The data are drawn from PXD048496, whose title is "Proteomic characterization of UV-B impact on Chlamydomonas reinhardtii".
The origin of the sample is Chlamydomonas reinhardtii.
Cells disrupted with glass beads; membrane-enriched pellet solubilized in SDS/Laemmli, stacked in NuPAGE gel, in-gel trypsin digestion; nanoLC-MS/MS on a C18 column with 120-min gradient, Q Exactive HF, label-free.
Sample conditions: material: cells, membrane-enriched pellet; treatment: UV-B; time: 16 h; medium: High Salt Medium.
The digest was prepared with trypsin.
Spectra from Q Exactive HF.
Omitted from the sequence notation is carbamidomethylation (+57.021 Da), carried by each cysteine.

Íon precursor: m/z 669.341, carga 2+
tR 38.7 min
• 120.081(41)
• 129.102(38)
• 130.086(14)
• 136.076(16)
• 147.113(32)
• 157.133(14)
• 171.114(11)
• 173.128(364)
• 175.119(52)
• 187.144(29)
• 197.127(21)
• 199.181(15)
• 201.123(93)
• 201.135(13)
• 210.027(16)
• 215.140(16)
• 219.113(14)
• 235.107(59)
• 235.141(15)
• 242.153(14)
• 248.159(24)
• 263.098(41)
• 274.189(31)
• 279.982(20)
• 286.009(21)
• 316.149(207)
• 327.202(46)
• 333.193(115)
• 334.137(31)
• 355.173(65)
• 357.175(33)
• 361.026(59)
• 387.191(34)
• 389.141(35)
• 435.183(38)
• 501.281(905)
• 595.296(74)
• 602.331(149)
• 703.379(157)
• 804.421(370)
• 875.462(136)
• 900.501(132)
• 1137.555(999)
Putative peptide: TVDFATTTPAWK, probability 99%
Theoretical neutral mass: 1336.6663 Da | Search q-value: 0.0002 | Observed mass: 1336.667 Da
Annotation:
| m/z | ion |
|---|---|
| 1137.555 | y10 |
| 501.281 | y4 |
| 804.421 | y7 |
| 173.128 | a2 |
| 316.149 | b3 |
| 703.379 | y6 |
| 602.331 | y5 |
| 875.462 | y8 |
| 333.193 | y2 |
| 201.123 | b2 |
| 355.173 | internal-PAW |
| 120.081 | immonium F |
| 129.102 | y1-H2O |
| 147.113 | y1 |
| 334.137 | internal-DFA |
| 130.086 | y1-NH3 |
| 219.113 | internal-FA |